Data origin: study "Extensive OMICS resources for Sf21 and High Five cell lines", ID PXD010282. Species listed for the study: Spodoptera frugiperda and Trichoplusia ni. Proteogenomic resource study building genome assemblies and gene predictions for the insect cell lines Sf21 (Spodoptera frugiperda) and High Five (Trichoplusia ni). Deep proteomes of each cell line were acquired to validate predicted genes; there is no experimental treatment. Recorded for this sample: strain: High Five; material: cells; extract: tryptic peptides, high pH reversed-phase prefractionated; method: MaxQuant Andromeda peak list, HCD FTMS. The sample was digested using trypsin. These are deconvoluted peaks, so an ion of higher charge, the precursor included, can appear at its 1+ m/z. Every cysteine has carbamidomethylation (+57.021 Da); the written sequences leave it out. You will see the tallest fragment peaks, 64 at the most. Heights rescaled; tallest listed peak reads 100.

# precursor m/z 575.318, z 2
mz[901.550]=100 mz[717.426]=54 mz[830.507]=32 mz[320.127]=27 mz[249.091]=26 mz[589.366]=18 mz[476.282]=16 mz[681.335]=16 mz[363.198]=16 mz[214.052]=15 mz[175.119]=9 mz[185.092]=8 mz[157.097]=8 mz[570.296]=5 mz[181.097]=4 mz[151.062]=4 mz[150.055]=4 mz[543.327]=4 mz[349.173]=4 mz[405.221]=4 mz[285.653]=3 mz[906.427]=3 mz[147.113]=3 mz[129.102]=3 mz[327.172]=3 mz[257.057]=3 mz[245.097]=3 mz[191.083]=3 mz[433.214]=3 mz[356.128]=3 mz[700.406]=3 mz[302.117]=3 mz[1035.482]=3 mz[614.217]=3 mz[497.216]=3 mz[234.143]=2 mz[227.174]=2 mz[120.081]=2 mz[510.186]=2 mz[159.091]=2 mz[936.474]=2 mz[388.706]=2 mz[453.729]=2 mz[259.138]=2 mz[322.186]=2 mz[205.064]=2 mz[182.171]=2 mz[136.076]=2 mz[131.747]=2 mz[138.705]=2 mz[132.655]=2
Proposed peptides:
* TM[Oxidation]ALQLLSTR: 99%
Explained intensity: 71%
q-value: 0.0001
Protein: Uncharacterized protein LOC113505076 (LOC113505076, A0A7E5WT99)
Residues: 666-675
Measured neutral mass: 1148.621 Da
Explained peaks:
| m/z | ion |
|---|---|
| 175.119 | y1 +R |
| 363.198 | y3 +ST |
| 476.282 | y4 +L |
| 589.366 | y5 +L |
| 717.426 | y6 +Q |
| 830.507 | y7 +L |
| 901.550 | y8 +A |
| 249.091 | b2 +TM[Oxidation] |
| 320.127 | b3 +A |
| 433.214 | b4 +L |
| 259.138 | y2-NH3 |
| 700.406 | y6-NH3 |
| 185.092 | b2-CH4SO |
| 302.117 | b3-H2O |
| 227.174 | int. LL |